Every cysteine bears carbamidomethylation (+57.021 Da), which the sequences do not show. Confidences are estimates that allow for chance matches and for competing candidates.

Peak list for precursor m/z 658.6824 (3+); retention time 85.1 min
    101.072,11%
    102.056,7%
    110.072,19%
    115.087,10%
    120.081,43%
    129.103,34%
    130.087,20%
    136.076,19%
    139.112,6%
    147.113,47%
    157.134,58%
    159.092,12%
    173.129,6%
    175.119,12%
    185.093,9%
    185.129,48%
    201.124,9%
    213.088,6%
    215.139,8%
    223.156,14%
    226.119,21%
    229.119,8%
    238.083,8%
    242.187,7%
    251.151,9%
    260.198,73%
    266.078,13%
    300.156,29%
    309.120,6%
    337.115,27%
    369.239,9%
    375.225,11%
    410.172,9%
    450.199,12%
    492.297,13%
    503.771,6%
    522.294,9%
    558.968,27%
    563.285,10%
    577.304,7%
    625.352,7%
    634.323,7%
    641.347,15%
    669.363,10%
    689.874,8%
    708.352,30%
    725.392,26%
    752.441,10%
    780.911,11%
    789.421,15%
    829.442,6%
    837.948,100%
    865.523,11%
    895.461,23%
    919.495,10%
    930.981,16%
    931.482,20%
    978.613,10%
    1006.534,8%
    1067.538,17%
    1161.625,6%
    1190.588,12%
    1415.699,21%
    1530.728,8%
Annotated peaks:
101.07  Q immonium
102.06  E immonium
120.08  F immonium
129.10  y1-H2O
130.09  y1-NH3
147.11  y1
157.13  a2
185.09  int. DP-CO
185.13  b2
201.12  int. DL-CO
213.09  int. DP
226.12  int. PQ
229.12  int. DL
242.19  y2-H2O
260.20  y2
300.16  b3
375.23  y3
410.17  int. FFD
522.29  y4
558.97  y14+++
625.35  y10++
669.36  y5
689.87  y11++
725.39  y12++
780.91  y13-NH3++
789.42  y13++
829.44  y14-NH3++
837.95  y14++
895.46  y15++
930.98  y16++
931.48  y16++ 13C
Peptide call: LADPQAEDRPLVFFDLK (secure, 99%)
Mods: none; Formula: C91H140N22O27; Calculated mass: 1973.0258 Da; Taxon: Homo sapiens; Measured neutral mass: 1973.025 Da; Order not fixed by the main ion series: D8-V12

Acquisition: Source species: Homo sapiens. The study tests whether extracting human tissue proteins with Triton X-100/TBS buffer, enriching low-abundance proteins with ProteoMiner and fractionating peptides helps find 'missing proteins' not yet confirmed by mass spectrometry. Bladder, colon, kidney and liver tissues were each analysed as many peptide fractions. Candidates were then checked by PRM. Sample details: material: bladder tissue; method: LC-MS/MS, Q Exactive HF. Fragmentation: HCD.